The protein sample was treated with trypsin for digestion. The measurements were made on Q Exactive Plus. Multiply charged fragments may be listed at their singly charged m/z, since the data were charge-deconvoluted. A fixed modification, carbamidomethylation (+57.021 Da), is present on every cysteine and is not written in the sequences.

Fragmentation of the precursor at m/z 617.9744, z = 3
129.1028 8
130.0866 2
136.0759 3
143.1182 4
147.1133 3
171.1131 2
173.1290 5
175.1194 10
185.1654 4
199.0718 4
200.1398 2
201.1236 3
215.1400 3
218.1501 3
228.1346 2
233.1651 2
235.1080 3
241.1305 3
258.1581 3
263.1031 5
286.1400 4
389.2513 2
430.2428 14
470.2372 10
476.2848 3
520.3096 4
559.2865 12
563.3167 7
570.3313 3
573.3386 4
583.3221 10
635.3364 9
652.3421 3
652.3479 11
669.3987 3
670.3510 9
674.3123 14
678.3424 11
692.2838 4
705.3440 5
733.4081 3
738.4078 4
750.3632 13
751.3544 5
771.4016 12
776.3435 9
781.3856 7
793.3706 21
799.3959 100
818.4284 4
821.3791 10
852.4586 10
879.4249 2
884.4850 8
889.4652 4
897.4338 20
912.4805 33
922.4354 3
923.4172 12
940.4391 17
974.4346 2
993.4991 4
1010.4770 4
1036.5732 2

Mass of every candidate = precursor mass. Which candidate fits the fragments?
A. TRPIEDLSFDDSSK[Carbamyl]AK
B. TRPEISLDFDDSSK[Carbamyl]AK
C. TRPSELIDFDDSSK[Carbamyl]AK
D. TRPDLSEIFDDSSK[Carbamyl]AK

D, sequence TRPDLSEIFDDSSK[Carbamyl]AK. b and y ions matched in the spectrum: 10 for A, 10 for B, 11 for C and 14 for D.

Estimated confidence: high
Labelled peaks: 129.1028 is y1-H2O+, 130.0866 is y1-NH3+, 147.1133 is y1+, 200.1398 is y2-H2O+, 201.1236 is y2-NH3+, 218.1501 is y2+, 235.1080 is int. FD-CO, 241.1305 is b2-NH3+, 258.1581 is b2+, 263.1031 is int. FD, 389.2513 is y3+, 470.2372 is b4+, 476.2848 is y4+, 563.3167 is y5+, 583.3221 is b5+, 652.3421 is b6-H2O+, 670.3510 is b6+, 678.3424 is y6+, 771.4016 is a7+, 776.3435 is y7-NH3+, 781.3856 is b7-H2O+, 793.3706 is y7+, 799.3959 is b7+, 884.4850 is a8+, 912.4805 is b8+, 922.4354 is y8-H2O+, 923.4172 is y8-NH3+, 940.4391 is y8+